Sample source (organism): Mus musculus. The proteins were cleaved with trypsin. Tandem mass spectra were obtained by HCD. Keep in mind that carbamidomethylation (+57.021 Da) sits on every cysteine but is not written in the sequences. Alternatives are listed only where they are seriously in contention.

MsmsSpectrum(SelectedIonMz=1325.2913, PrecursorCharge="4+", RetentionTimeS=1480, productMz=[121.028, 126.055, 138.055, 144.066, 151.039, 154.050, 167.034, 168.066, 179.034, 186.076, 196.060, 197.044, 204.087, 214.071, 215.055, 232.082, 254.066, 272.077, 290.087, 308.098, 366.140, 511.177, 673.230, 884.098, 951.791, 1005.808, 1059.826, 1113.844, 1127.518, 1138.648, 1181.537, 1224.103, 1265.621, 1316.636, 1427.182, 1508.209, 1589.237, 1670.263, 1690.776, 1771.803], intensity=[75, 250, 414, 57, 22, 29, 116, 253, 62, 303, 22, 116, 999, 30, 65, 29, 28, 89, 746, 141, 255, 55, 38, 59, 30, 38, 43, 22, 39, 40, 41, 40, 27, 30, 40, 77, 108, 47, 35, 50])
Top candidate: none found